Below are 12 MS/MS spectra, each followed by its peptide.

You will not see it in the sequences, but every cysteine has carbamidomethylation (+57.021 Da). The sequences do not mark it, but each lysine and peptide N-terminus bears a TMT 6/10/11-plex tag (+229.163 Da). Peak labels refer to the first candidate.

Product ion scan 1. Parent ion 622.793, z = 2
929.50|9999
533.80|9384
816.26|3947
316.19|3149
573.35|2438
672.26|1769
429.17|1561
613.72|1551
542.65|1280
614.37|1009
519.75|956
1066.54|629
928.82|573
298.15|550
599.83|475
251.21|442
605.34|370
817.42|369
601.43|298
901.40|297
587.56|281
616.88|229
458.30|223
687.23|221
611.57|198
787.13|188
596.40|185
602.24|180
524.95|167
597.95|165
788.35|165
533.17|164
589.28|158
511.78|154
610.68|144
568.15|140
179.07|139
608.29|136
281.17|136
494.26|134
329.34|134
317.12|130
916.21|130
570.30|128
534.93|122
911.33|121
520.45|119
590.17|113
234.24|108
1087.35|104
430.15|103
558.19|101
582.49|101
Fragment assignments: y1 (179.07); y2-18 (298.15); y2 (316.19); y3 (429.17); y3 13C (430.15); b2 (458.30); b7^2 (533.80); b3 (573.35); parent-18^2 (613.72); y5 (672.26); b4 (687.23); b5 (816.26); b5 13C (817.42); a6 (901.40); b6 (929.50); b7 (1066.54)
Possible identities:
1) VEDNEIHC [99%]
Organism: Mus musculus

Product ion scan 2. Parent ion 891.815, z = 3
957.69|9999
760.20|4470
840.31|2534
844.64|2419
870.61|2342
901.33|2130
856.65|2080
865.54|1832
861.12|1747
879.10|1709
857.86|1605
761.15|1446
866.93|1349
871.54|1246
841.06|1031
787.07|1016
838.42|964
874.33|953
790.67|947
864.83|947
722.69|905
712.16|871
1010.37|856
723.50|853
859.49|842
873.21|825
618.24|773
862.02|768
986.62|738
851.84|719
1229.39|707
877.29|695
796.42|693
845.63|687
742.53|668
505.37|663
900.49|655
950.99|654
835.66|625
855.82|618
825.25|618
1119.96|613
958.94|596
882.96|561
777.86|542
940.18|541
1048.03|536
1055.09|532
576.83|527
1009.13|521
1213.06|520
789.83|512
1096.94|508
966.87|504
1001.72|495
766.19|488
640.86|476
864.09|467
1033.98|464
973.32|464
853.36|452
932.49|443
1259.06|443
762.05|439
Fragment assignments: y7 (760.20); y7 13C (761.15); b12^2 (787.07); b13^2 (844.64); y8 (873.21); b14^2 (901.33); b15^2 (957.69); y9 (986.62)
Possible identities:
1) RVVNQLAAAYEQDLLPGGCTLR [90%]
Organism: Mus musculus

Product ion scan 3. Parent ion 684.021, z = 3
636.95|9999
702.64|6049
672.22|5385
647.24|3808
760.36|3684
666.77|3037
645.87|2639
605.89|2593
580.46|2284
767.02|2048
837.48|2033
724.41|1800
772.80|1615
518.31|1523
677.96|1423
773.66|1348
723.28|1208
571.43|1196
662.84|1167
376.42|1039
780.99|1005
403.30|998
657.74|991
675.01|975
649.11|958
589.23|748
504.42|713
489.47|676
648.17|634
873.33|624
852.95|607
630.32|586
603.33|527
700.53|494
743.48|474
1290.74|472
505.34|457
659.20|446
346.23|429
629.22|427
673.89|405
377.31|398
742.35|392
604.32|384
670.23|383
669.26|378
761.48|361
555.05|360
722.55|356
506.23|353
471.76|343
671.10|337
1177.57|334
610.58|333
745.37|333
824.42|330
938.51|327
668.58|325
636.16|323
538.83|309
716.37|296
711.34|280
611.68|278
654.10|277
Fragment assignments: y3 (346.23); y4 (403.30); y5 (518.31); b8^2 (538.83); b9-18^2 (580.46); y6-18 (629.22); b10-18^2 (636.95); b10^2 (645.87); y6 (647.24); y6 13C (648.17); b11^2 (702.64); y7-18 (742.35); b5 (745.37); y7 (760.36); y7 13C (761.48); b12^2 (767.02); b13^2 (824.42); b14^2 (852.95); y8 (873.33); b16^2 (938.51); b9 (1177.57); b10 (1290.74)
Possible identities:
1) LTLTSDESTLIEDGNGR [90%]
Organism: Mus musculus

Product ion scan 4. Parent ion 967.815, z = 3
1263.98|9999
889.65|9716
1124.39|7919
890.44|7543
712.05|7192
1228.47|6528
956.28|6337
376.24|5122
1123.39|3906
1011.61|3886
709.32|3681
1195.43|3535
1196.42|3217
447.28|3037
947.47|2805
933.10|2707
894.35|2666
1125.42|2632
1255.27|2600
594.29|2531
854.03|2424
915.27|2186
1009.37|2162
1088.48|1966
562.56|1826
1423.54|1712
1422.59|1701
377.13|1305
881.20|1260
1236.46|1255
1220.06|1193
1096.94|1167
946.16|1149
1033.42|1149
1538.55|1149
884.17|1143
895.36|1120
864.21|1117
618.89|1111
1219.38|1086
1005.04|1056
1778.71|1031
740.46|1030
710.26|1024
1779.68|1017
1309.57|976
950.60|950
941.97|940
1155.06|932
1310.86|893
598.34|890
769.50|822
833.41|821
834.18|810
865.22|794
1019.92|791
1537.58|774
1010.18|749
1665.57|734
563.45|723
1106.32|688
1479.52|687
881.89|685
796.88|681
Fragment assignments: y1 (376.24); y1 13C (377.13); y2 (447.28); y3 (594.29); b8^2 (598.34); y9^2 (618.89); y4 (709.32); y4 13C (710.26); b10^2 (712.05); y11^2 (740.46); b11^2 (769.50); y12^2 (796.88); b12^2 (833.41); y13^2 (854.03); b5 (864.21); b5 13C (865.22); y14^2 or b13^2 (889.65); y6 (894.35); y6 13C (895.36); y15^2 (946.16); y7 (1009.37); y7 13C (1010.18); y16^2 (1019.92); b16^2 (1033.42); b17^2 (1096.94); y8 (1123.39); b7 (1124.39); b7 13C (1125.42); b8 (1195.43); b8 13C (1196.42); b19^2 (1228.47); y9 (1236.46); b20^2 (1263.98); b9 (1309.57); b10 (1422.59); b10 13C (1423.54); y11 (1479.52); b11 (1537.58); b12 (1665.57); b13 (1778.71); b13 13C (1779.68)
Possible identities:
1) MSCQQFIANLDQLNDGQDFAK [99%]
Organism: Mus musculus

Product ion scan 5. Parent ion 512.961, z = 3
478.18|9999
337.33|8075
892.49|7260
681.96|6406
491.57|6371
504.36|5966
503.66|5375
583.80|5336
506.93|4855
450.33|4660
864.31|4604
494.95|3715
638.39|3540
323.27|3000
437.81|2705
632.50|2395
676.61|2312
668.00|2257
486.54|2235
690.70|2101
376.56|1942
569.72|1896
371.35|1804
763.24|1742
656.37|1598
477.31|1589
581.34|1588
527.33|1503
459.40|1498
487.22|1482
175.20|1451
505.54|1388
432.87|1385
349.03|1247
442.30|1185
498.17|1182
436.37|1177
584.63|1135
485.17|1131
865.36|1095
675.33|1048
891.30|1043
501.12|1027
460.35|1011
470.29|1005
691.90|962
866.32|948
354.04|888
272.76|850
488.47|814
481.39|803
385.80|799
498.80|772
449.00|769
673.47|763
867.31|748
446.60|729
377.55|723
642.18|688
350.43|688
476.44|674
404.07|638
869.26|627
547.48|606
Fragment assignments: y1 (175.20); b3^2 (272.76); b4^2 (337.33); y3 (371.35); b5^2 (385.80); y8^2 (432.87); b6^2 (450.33); a2 (459.40); b2 (487.22); parent-18^3 (506.93); b8^2 or b3-17 (527.33); y5 (581.34); b9^2 (583.80); b10^2 (632.50); y6 (638.39); b4-17 (656.37); b4 (673.47); b11^2 (681.96); y8 (864.31); y8 13C (865.36)
Possible identities:
1) RTGEPEGPLPVR [99%]
Organism: Mus musculus

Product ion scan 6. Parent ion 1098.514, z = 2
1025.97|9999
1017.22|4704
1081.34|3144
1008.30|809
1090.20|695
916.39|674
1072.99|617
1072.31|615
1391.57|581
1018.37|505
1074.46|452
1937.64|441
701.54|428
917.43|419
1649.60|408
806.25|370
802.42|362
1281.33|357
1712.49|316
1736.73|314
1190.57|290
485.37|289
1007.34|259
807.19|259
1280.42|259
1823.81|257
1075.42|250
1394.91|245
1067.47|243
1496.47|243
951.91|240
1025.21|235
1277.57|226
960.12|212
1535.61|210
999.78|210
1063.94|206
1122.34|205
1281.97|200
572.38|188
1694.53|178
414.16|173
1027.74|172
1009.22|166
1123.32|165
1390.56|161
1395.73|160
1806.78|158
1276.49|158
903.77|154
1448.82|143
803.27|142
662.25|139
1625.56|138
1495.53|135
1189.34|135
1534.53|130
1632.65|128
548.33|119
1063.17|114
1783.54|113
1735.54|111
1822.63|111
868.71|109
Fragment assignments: b2 (414.16); b3 (485.37); y6 (662.25); b6 (802.42); b6 13C (803.27); y8 (806.25); b7 (916.39); b7 13C (917.43); y10 (1007.34); b9 (1074.46); b9 13C (1075.42); y11 (1122.34); y11 13C (1123.32); b11 (1276.49); y13 (1280.42); b12 (1390.56)
Possible identities:
1) ALASETNGTDSNGSNSSNIQ [90%]
Organism: Mus musculus

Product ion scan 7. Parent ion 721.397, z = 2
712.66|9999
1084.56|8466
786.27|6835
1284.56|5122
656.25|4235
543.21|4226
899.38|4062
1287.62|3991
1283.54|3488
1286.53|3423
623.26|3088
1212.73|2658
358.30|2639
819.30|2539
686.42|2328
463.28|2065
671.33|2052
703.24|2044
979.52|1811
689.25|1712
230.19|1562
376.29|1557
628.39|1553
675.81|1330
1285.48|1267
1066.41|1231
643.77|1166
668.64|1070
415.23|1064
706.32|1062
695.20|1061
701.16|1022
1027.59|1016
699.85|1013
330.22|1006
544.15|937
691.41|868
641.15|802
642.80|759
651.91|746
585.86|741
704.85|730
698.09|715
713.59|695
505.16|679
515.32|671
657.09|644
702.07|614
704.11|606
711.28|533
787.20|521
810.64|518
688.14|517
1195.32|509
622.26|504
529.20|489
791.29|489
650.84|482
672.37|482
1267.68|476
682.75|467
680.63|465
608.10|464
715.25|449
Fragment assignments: a1 (330.22); b1 (358.30); y1 (376.29); b2 (415.23); y2 (463.28); a3 (515.32); b3 (543.21); b3 13C (544.15); y3 (623.26); a4 (628.39); b4 (656.25); b4 13C (657.09); parent-18^2 (712.66); y4 (786.27); y4 13C (787.20); a5 (791.29); b5 (819.30); y5 (899.38); b6 (979.52); y6 (1027.59); b7 (1066.41); y7 (1084.56)
Possible identities:
1) QGQIYCSK [99%]
Organism: Mus musculus

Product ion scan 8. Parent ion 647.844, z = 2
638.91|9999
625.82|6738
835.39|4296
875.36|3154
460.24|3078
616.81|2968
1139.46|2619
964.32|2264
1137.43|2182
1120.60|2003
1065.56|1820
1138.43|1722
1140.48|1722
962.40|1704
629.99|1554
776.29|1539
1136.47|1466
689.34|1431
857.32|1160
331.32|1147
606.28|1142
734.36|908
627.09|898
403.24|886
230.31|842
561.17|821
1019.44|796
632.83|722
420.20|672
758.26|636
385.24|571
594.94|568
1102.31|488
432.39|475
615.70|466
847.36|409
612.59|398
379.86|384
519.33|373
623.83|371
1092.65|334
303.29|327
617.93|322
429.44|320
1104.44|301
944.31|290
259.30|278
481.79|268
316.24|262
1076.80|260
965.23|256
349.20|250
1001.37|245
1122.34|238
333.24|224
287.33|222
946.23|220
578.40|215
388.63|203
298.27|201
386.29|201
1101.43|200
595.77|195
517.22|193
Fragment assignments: a1 (303.29); y3-17 (316.24); b1 (331.32); y3 (333.24); y4-17 (403.24); y4 (420.20); a2 (432.39); b2 (460.24); y5 (519.33); b3 (561.17); y6 (606.28); parent-18^2 (638.91); b4 (689.34); y7 (734.36); b5-18 (758.26); b5 (776.29); y8 (835.39); b6-18 (857.32); b6 (875.36); b7-18 (944.31); b7 (962.40); y9 (964.32); y9 13C (965.23); b8-18 (1001.37); b8 (1019.44); b9 (1120.60)
Possible identities:
1) TETQSVSGTR [99%]
Organism: Mus musculus

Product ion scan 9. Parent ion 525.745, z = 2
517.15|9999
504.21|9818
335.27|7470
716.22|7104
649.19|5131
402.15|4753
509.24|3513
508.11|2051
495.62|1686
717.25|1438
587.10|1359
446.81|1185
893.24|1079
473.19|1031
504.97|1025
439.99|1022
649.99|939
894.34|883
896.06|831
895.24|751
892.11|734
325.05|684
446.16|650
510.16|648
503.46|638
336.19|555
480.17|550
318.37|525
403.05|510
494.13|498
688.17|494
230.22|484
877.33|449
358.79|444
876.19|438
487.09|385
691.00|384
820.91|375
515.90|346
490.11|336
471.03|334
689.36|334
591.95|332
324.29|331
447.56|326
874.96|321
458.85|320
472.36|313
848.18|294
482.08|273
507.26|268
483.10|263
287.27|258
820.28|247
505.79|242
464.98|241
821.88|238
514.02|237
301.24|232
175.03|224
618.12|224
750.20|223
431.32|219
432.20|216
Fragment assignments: y1 (175.03); b1 (287.27); y2 (335.27); b2 (402.15); b2 13C (403.05); a3 (431.32); y3-18 (446.16); b5 (587.10); y6 (649.19); b6 (716.22); b6 13C (717.25); b7 (876.19)
Possible identities:
1) GDGGAECR [98%]
Organism: Mus musculus

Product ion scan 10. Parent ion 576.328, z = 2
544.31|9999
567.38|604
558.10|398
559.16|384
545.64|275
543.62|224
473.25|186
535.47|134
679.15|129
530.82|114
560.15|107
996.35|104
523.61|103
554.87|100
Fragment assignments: y2 (473.25); parent-18^2 (567.38); b5 (679.15)
Possible identities:
1) SM[Oxidation]GASPK [90%]
Organism: Mus musculus

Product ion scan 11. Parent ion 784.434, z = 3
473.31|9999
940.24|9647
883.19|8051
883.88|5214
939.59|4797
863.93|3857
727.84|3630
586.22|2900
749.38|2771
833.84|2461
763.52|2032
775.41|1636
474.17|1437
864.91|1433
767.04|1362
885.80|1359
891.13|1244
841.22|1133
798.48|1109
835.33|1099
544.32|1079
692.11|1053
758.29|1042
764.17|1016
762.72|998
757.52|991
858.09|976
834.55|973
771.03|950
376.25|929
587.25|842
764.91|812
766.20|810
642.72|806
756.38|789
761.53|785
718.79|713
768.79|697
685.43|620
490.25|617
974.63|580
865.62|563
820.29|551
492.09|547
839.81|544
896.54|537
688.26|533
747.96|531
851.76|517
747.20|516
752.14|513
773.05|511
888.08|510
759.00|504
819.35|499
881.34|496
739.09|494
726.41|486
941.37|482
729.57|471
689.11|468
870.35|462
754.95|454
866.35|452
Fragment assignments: y1 (376.25); y2 (473.31); y2 13C (474.17); b2 (490.25); y3 (586.22); y4 (685.43); y5 (756.38); y11^2 (757.52); b5-18 (763.52); b12^2 (798.48); b13^2 (833.84); y13^2 (834.55); y14^2 (883.19); b14^2 (883.88); b15^2 (940.24)
Possible identities:
1) FLPPPGYAACYEAVLPK [99%]
Organism: Mus musculus

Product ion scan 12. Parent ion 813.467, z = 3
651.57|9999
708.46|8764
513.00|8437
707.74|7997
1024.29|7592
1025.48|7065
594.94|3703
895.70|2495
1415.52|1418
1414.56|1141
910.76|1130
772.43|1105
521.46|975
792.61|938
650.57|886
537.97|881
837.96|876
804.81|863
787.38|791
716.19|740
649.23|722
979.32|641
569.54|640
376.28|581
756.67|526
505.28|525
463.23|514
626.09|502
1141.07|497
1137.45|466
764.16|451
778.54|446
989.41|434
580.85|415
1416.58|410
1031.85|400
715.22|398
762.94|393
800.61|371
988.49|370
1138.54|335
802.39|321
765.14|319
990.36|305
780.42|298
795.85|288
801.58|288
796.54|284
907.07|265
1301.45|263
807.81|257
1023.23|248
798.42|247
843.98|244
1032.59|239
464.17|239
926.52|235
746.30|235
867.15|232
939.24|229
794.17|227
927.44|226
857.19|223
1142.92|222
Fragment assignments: y7^2 (513.00); b9^2 (521.46); b10^2 (594.94); y3 (626.09); b11^2 (651.57); b12^2 (707.74); b14^2 (804.81); y7 (1024.29); b18^2 (1031.85); y8 (1137.45); y8 13C (1138.54); b11 (1301.45); b12 (1414.56)
Possible identities:
1) TLAAAAQQGFLLPPGFSYK [90%]
Organism: Mus musculus

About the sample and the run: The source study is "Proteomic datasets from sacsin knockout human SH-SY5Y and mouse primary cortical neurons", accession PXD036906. Sample from Mus musculus. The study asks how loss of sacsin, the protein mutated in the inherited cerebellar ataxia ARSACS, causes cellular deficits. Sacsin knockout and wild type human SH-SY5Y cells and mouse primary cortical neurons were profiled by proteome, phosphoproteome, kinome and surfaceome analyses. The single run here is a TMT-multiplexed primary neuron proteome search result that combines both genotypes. Peptides were generated by digestion with trypsin. Spectra were acquired by CID fragmentation. Low-resolution MS/MS; allow 0.5 m/z on fragment masses.